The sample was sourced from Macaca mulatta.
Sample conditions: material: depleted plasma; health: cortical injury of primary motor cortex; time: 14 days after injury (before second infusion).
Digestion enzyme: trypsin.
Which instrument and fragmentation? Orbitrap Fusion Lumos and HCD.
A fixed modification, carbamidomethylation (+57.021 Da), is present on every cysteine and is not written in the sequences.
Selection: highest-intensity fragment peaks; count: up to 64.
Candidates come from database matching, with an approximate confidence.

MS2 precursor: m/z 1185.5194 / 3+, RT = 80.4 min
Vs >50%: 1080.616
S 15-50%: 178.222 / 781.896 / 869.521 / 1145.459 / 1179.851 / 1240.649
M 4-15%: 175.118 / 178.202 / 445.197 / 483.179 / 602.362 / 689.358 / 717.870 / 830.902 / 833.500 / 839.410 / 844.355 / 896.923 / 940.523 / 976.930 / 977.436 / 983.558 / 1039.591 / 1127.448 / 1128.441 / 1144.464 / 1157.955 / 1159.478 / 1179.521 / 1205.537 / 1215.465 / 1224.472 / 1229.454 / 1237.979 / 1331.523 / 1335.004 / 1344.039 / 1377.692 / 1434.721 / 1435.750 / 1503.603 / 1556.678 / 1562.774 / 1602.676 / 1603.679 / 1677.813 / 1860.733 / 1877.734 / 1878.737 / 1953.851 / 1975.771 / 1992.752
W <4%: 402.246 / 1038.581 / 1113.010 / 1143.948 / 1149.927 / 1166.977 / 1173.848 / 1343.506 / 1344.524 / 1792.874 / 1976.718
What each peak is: y1 (175.118), y4 (402.246), y6 (602.362), y9 (869.521), y10 (983.558), y11 (1080.616), y12 (1240.649), y13 (1377.692), y13 2+ (689.358), y14 (1434.721), y14 2+ (717.870), y16 (1562.774), y16 2+ (781.896), y17 (1677.813), y17 2+ (839.410), y18 2+ (896.923), y19 2+ (976.930), y24 2+ (1205.537), b3 (445.197), b7 (844.355), b9 (1145.459), b11 (1331.523), b13 (1503.603), b14 (1602.676), b16 (1877.734), b17 (1992.752), b21 2+ (1157.955), b22 2+ (1237.979), b24 2+ (1343.506), y17-NH3 2+ (830.902), b9-H2O (1127.448), b9-NH3 (1128.441), b16-NH3 (1860.733), b22-NH3 2+ (1229.454), b24-NH3 2+ (1335.004), prec-H2O 3+ (1179.521), prec-NH3 3+ (1179.851), y19 2+ iso1 (977.436), b14 iso1 (1603.679), b16 iso1 (1878.737)
Possible sequences:
- QCRPNGMWDGETAVCDN[+0.9840]GAGHCPNPGISLGAVR (almost certain)
Mods: deamidation on N17
Error: +0.6 ppm
Intensity explained: 77%
Order taken from the database: Q1-R3, P4-M7, W8-D9, G10-E11, T12-A13, G18-A19, P25-I27, S28-L29, G30-V32